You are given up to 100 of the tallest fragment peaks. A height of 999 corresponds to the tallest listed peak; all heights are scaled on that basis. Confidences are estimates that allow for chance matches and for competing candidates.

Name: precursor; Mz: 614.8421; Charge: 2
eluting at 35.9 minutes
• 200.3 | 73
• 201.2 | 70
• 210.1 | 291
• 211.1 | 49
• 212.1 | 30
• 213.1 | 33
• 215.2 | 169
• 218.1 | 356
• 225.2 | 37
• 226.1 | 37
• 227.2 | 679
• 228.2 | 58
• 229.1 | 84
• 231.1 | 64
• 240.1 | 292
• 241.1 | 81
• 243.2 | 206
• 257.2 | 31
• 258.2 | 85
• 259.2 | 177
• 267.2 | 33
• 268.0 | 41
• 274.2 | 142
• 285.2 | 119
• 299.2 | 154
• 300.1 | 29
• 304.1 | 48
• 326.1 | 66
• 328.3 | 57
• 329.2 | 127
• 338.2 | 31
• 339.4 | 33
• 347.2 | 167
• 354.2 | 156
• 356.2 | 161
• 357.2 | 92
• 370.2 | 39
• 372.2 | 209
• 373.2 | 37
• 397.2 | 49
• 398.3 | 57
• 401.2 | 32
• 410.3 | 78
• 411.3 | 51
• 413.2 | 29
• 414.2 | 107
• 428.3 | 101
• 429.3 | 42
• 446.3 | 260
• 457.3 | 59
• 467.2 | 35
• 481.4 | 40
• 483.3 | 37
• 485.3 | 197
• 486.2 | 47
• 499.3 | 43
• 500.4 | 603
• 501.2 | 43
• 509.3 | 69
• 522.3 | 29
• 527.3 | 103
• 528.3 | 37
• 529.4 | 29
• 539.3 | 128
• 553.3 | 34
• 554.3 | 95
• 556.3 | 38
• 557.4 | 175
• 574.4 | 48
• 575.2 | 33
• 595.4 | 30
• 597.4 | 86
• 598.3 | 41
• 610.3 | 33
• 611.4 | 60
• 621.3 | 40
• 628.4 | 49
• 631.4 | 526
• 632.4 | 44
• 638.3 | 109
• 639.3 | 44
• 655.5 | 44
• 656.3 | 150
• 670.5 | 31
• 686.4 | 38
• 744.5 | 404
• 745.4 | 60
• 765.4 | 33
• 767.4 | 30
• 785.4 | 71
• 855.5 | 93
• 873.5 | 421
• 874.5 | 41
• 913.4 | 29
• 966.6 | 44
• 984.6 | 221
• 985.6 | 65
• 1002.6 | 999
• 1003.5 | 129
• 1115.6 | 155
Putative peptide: LLEELGQVEKA - 0.99
Monoisotopic mass: 1227.6711 Da
Explained intensity: 51%
Observed mass: 1227.670 Da
Stretches of unproven order: K10-A11
Fragment assignments: 210.1: b2-NH3+, 218.1: y2+, 227.2: b2+, 328.3: a3+, 329.2: y3-H2O+, 338.2: b3-H2O+, 347.2: y3+, 356.2: b3+, 428.3: y4-H2O+ or y8-H2O++, 446.3: y4+, 457.3: a4+, 467.2: b4-H2O+, 485.3: b4+, 486.2: b4+ 13C, 556.3: y5-H2O+, 574.4: y5+, 631.4: y6+, 632.4: y6+ 13C, 655.5: b6+, 744.5: y7+, 745.4: y7+ 13C, 765.4: b7-H2O+, 855.5: y8-H2O+, 873.5: y8+, 874.5: y8+ 13C, 984.6: y9-H2O+, 985.6: y9-H2O+ 13C, 1002.6: y9+, 1003.5: y9+ 13C, 1115.6: y10+

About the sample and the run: The digestion used trypsin. The spectra were recorded with HCD fragmentation. Fragments were measured at unit resolution, so match them within 0.5 m/z.